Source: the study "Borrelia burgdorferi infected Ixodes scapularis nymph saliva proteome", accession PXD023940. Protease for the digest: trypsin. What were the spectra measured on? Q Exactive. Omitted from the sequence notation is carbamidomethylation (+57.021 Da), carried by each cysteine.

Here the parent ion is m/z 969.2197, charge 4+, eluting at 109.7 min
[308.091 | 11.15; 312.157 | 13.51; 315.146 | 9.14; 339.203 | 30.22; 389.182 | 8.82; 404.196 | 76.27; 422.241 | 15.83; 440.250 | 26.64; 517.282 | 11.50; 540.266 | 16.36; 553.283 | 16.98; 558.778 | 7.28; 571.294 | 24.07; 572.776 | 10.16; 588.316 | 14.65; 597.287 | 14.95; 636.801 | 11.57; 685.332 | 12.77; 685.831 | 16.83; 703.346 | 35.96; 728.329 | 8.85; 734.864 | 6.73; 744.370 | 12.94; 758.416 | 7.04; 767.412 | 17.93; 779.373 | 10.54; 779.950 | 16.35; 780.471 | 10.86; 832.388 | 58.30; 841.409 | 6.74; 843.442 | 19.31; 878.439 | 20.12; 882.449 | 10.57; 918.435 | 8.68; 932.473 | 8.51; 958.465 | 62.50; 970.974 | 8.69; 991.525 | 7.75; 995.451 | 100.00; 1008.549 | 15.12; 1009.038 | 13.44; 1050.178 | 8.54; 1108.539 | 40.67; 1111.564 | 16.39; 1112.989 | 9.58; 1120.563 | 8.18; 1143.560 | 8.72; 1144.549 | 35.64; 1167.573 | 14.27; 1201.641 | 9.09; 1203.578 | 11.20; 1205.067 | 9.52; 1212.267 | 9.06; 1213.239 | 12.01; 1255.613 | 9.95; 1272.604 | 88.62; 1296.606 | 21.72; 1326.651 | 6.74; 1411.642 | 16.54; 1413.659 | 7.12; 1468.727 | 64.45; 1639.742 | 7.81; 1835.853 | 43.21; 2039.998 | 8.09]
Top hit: KVWNSEVDWQPVPIQTMPVDLDGMLYEDAICPK (confident)
Formula: C174H265N41O53S3
Calculated monoisotopic mass: 3872.8464 Da
Labelled peaks: {"y(8)+": 995.451, "b(10)+": 1272.604, "y(3)+": 404.196, "b(12)+": 1468.727, "b(8)+": 958.465, "y(7)+": 832.388, "y(16)+": 1835.853, "y(9)+": 1108.539, "y(6)+": 703.346, "b(9)+": 1144.549, "PIQ internal": 339.203, "PIQT internal": 440.250, "y(5)-NH3+": 571.294, "y(11)+": 1296.606, "b(7)+": 843.442, "b(11)++ iso1": 685.831, "y(12)+": 1411.642, "PVDLD internal": 540.266, "QPVP internal": 422.241, "PVDLDG internal": 597.287, "y(5)+": 588.316, "PVD internal": 312.157, "b(6)+": 744.370, "b(11)++": 685.332, "b(10)++": 636.801, "y(4)+": 517.282, "y(21)++": 1203.578, "b(9)++": 572.776, "WQ internal": 315.146, "y(16)++": 918.435, "y(14)+": 1639.742, "b(12)++": 734.864}